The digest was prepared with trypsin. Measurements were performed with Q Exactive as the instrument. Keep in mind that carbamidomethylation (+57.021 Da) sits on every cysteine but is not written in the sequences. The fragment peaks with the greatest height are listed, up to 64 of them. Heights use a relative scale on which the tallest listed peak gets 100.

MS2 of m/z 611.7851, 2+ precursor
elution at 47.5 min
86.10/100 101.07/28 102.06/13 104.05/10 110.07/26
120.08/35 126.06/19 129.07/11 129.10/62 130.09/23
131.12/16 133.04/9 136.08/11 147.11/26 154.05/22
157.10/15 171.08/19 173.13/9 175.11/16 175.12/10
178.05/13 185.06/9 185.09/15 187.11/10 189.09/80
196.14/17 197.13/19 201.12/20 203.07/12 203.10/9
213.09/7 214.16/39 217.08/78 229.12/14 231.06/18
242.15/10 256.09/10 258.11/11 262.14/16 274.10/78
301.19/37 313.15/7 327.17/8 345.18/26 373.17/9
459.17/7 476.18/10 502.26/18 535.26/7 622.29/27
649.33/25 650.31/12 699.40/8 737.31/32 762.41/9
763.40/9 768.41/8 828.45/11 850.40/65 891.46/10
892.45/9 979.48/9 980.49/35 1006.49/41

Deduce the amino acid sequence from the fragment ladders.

For precursor m/z 611.7851 and charge 2+: neutral mass 1221.556 Da.

In the y series, reading runs from the C-terminus and begins at water plus a proton (19.018):
y1 147.11: +128.09 = K
y2 262.14: +115.03 = D
y4 535.26: +273.12 = perhaps C(+57.02) + L/I, or S + W (order unknown)
y5 622.29: +87.03 = S
y6 737.31: +115.02 = D
y7 850.40: +113.09 = L/I
y(n) 1006.49: +156.09 = perhaps R, or G + V (order unknown)
From the end of the y ladder to the whole peptide (MH+): 216.07 = perhaps D + T, or E + S (order unknown)

For the b series, read from the N-terminus and start from a proton (1.007):
b2 217.08: +216.07 = perhaps D + T, or E + S (order unknown)
b3 274.10: +57.02 = G
b4 373.17: +99.07 = V

Sequence with mass gaps: (216.07 Da)GVLDS(273.12 Da)DK. I and L are not distinguished.

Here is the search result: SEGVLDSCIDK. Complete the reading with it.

216.07 = SE (calculated 216.075)
273.12 = C[+57.0215]I (calculated 273.115)
Its calculated mass is 1221.555 Da, and the precursor gives 1221.556.

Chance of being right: 0.99
Marked peaks: y1 +K 147.11, y2 +D 262.14, y4 +CI 535.26, y5 +S 622.29, y6 +D 737.31, y7 +L 850.40, y9 +GV 1006.49, b2 +SE 217.08, b3 +G 274.10, b4 +V 373.17, y1-H2O 129.10, y1-NH3 130.09, b3-H2O 256.09, a2 189.09, a4 345.18, int. GV 157.10, int. DS-H2O 185.06, int. LD-CO 201.12, int. DS 203.07, int. LD 229.12, int. LDSC 476.18, imm L/I 86.10, imm E 102.06, imm C(cam) 133.04